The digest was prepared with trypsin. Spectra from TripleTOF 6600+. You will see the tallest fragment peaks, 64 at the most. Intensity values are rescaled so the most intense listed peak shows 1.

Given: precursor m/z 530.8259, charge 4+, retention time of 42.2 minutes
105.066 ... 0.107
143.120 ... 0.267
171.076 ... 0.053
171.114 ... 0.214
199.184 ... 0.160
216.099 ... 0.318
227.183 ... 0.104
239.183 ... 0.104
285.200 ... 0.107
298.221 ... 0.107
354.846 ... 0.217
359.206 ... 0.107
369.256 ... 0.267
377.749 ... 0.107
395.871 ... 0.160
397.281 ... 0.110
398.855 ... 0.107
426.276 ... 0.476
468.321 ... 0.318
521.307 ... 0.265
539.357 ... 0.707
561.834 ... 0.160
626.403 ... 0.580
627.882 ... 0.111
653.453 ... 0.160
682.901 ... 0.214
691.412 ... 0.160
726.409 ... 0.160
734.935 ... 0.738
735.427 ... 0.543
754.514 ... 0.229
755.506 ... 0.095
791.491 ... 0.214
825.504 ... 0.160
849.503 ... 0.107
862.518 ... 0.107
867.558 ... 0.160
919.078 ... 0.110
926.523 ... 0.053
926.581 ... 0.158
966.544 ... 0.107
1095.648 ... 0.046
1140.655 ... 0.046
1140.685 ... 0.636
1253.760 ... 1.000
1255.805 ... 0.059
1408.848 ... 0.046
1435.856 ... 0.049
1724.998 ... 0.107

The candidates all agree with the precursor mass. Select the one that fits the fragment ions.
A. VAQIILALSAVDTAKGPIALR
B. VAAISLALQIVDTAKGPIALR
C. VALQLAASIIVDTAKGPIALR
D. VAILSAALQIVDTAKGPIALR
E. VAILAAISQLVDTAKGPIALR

VAILAAISQLVDTAKGPIALR, listed as E. Per candidate, the matched b and y ions number 6 for A, 8 for B, 7 for C, 10 for D and 13 for E.

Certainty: 99%
Assignments:
* 626.403 = y6
* 377.749 = y7^2
* 926.581 = y9
* 521.307 = y10^2
* 1140.685 = y11
* 1253.760 = y12
* 691.412 = y13^2
* 734.935 = y14^2
* 862.518 = y17^2
* 171.114 = b2
* 397.281 = b4
* 468.321 = b5
* 539.357 = b6
* 561.834 = y11-H2O^2
* 682.901 = y13-NH3^2
* 726.409 = y14-NH3^2
* 143.120 = a2
* 216.099 = internal SQ